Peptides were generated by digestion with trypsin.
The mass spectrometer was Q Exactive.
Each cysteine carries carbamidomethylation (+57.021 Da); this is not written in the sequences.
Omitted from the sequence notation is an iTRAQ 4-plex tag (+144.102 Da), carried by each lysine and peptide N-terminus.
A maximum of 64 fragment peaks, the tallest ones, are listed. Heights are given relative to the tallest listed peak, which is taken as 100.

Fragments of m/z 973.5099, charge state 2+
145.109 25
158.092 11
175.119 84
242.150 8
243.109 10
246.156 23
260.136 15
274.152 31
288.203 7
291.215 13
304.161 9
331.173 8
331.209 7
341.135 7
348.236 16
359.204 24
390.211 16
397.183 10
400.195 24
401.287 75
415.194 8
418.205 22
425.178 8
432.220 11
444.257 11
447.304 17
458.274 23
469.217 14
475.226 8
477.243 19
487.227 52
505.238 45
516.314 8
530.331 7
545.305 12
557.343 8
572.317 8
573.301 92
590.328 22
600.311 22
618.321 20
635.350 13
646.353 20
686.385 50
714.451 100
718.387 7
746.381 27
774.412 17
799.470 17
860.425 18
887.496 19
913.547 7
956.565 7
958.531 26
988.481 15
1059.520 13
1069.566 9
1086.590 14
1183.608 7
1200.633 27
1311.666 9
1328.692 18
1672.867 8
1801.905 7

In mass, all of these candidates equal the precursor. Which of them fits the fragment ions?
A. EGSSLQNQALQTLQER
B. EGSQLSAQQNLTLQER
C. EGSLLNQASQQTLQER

Answer: A
Compare the matched b and y ions: 21 for A, 11 for B and 10 for C.

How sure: 0.99
Explained peaks: 145.11 [intact tag], 158.09 [y1-17], 175.12 [y1], 242.15 [int(LQ)], 243.11 [int(QN)], 246.16 [a1], 274.15 [b1], 304.16 [y2], 331.17 [b2], 390.21 [a3], 400.20 [b3-18], 415.19 [y3-17], 418.21 [b3], 432.22 [y3], 477.24 [a4], 487.23 [b4-18], 505.24 [b4], 545.31 [y4], 590.33 [a5], 600.31 [b5-18], 618.32 [b5], 646.35 [y5], 718.39 [a6], 746.38 [b6], 774.41 [y6], 860.43 [b7], 887.50 [y7], 958.53 [y8], 988.48 [b8], 1059.52 [b9], 1069.57 [y9-17], 1086.59 [y9], 1183.61 [y10-17], 1200.63 [y10], 1311.67 [y11-17], 1328.69 [y11], 1672.87 [y15]